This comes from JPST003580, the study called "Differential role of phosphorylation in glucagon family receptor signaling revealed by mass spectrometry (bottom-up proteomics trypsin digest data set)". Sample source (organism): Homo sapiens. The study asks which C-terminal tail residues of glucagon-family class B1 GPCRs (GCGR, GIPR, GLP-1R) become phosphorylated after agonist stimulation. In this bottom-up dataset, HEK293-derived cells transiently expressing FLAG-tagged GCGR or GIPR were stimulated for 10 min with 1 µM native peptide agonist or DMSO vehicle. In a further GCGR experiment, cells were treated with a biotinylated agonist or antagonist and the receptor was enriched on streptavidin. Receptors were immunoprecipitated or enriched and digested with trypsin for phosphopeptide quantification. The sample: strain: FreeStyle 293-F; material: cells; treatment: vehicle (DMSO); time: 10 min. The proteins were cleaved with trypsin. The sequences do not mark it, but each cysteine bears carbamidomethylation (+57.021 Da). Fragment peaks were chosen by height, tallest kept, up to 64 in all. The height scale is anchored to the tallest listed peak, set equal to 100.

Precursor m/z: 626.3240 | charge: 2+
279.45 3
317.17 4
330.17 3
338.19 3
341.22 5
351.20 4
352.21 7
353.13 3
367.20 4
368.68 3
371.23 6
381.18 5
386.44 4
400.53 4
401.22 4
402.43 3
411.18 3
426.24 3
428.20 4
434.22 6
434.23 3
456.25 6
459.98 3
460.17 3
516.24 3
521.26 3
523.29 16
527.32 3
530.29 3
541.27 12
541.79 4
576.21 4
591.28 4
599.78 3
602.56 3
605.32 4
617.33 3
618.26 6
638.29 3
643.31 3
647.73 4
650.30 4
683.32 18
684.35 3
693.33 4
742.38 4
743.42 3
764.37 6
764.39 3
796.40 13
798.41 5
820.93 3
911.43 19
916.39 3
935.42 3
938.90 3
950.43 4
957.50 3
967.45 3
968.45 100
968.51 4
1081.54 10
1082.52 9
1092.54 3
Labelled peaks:
351.20	y3
523.29	y5
683.32	y6
796.40	y7
911.43	y8
968.45	y9
1081.54	y10
541.27	y10++
341.22	b4
456.25	b5
ID: GLIGDLCTAFGK (firm)
Modifications: only the fixed ones
Elemental formula: C55H90N14O17S
Calculated mass: 1250.6329 Da
Intensity explained: 50%
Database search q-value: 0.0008
Measured neutral mass: 1250.633 Da
Order taken from the database: G1-L2, T8-A9, F10-K12